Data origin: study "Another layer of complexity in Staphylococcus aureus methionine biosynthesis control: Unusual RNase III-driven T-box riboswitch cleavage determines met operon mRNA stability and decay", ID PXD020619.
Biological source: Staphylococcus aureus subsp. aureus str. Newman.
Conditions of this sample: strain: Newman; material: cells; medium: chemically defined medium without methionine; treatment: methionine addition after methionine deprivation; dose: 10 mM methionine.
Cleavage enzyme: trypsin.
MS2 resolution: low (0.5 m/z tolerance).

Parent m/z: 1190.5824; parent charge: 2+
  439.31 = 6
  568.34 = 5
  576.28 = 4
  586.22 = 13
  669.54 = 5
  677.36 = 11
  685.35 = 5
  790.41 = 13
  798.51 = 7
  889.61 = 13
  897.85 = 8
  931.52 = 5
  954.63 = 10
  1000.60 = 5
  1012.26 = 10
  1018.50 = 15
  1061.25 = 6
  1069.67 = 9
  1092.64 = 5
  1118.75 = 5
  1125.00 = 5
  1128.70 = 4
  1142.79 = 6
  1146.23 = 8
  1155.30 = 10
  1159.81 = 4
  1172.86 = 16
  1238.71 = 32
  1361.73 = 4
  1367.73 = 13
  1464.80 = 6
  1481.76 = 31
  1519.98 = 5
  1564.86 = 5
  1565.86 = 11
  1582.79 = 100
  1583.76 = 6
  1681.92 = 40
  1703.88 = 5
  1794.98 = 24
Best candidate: IEDDILVTNEGYEVLTHYEK
Match confidence: 0.99
Calculated mass: 2379.1482 Da; Share of listed intensity explained: 82%; From protein: Uncharacterized peptidase SAV1708 (SAV1708, Q99TF5); Protein's organism: Staphylococcus aureus; Observed mass: 2379.150 Da; Residues the ladder does not order: I1-E2, G11-Y12, Y18-K20
Annotation:
y13 1582.79
y14 1681.92
y10 1238.71
y12 1481.76
y15 1794.98
y8 1018.50
b5 586.22
y11 1367.73
y7 889.61
y6 790.41
y5 677.36
y13-17 1565.86
y17(2+) 1012.26
y16(2+) 954.63
y18(2+) 1069.67
y15(2+) 897.85
b7 798.51
y12-17 1464.80
b10 1142.79
y3 439.31
y13 13C 1583.76
y13-18 1564.86
y8-18 1000.60
b5-18 568.34
b15 1703.88
y4 576.28